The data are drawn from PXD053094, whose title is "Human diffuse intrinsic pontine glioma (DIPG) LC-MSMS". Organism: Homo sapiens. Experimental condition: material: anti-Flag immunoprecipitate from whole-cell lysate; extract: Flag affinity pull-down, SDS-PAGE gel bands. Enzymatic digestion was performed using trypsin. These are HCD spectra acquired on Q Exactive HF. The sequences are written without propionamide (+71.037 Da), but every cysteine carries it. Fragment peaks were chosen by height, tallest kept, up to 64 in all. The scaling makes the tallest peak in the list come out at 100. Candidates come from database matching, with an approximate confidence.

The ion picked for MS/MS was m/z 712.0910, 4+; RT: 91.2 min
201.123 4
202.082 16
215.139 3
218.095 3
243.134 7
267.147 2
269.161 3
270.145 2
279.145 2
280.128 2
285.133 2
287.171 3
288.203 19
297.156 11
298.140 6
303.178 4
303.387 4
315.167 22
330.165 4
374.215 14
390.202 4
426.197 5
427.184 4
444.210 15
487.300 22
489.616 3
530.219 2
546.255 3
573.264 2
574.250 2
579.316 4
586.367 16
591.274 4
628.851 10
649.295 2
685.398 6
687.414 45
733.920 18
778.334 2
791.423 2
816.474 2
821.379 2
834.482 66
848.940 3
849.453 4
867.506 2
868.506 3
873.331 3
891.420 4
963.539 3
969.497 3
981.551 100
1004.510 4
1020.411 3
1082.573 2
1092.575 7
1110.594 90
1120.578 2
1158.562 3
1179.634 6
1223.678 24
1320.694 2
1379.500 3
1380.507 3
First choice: NMFHPMDFEDDPLVLNEIREDLR (90%)
Modifications: none; Formula: C124H189N33O40S2; Precursor error: +4.8 ppm; Matched intensity: 13%; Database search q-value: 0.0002; Protein match: 17S U2 SnRNP complex component HTATSF1 (HTATSF1, O43719); Neutral mass: 2844.335 Da
Annotation: {"218.095": "a2", "288.203": "y2", "489.616": "y12³⁺", "530.219": "b4", "579.316": "y9²⁺", "628.851": "y10²⁺", "685.398": "y11²⁺", "733.920": "y12²⁺", "791.423": "y13²⁺", "848.940": "y14²⁺", "873.331": "b7", "1020.411": "b8", "1158.562": "y19²⁺", "1379.500": "b11", "1380.507": "b11 isotope"}